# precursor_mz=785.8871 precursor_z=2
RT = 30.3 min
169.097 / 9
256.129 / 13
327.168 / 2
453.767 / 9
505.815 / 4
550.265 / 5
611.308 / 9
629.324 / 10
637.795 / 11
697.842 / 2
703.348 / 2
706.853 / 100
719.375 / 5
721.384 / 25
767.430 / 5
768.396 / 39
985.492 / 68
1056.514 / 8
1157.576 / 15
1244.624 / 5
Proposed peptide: SAPASTAPANPDKTDK
Confidence in the match: very likely, 90%
Competing matches: none
Mods: none
Calculated monoisotopic mass: 1569.7635 Da
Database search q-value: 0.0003
Protein's organism: Pseudomonas putida
Neutral mass: 1569.760 Da
Stretches of unproven order: S1-A2, P8-N10, P11-K16
What each peak is: 703.348 = y6 | 985.492 = y9 | 1056.514 = y10 | 1157.576 = y11 | 1244.624 = y12 | 706.853 = y14²⁺ | 256.129 = b3 | 327.168 = b4 | 697.842 = y14-H2O²⁺ | 169.097 = int. AP

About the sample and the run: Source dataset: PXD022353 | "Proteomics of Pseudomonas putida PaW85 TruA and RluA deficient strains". Sample: Pseudomonas putida KT2440. Sample details: strain: PaW85 (KT2440 isogenic); material: whole cells; genotype: rluA deletion; medium: M9 glucose + casamino acids; time: mid-log phase. Protease used: trypsin. The mass spectrometer used for acquisition was LTQ Orbitrap XL.